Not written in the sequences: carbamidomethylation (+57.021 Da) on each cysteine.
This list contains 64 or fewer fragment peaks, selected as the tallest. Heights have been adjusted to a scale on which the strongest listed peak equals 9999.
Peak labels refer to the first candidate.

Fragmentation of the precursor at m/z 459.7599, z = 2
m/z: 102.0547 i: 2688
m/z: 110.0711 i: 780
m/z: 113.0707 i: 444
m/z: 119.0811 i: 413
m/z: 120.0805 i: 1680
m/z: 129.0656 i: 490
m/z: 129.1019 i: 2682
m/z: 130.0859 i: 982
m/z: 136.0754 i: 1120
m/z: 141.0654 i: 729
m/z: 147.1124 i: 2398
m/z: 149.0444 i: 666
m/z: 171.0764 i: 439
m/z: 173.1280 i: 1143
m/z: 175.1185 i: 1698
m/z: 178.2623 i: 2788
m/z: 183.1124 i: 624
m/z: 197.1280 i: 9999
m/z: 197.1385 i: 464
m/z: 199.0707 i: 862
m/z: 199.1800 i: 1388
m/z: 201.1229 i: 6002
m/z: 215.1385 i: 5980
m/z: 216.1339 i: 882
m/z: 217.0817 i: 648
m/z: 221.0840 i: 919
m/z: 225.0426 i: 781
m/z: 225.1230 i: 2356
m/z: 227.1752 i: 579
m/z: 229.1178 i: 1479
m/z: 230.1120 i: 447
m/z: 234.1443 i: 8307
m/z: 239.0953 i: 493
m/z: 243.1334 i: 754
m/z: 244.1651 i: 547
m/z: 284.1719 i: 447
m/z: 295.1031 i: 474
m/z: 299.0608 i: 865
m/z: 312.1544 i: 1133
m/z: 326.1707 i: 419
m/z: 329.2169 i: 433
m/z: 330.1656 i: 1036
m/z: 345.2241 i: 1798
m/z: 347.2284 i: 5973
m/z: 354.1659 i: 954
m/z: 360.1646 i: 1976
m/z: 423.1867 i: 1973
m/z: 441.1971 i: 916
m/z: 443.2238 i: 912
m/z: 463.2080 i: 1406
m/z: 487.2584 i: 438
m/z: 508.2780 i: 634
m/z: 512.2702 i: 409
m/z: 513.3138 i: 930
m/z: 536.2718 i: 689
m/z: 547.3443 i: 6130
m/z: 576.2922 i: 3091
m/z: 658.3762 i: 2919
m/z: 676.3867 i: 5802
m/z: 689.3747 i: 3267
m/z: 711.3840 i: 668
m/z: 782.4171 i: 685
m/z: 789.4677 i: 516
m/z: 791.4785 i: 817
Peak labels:
147.1124: y1 +K
234.1443: y2 +S
347.2284: y3 +I
547.3443: y5 +SI
676.3867: y6 +E
789.4677: y7 +L
243.1334: b2 +EL
129.1019: y1-H2O
130.0859: y1-NH3
216.1339: y2-H2O
329.2169: y3-H2O
658.3762: y6-H2O
225.1230: b2-H2O
354.1659: b3-H2O
441.1971: b4-H2O
102.0547: a1
215.1385: a2
173.1280: internal-SI-CO
183.1124: internal-SI-H2O
199.0707: internal-ES-H2O
199.1800: internal-II-CO
201.1229: internal-SI
217.0817: internal-ES
227.1752: internal-II
312.1544: internal-LES-H2O
330.1656: internal-LES
Likeliest peptide: ELESIISK [99%]
Molecular formula: C40H71N9O15
Precursor mass error: -1.9 ppm
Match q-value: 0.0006
Protein match: ADP-ribosyl cyclase/cyclic ADP-ribose hydrolase 1 (CD38, A0A096NZG8)
Order not fixed by the main ion series: S4-I5

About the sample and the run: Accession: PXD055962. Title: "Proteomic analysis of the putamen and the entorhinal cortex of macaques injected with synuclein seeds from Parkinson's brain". Experimental condition: organism: Papio (baboon). The proteins underwent trypsin digestion. Acquired on Orbitrap Fusion Lumos with HCD.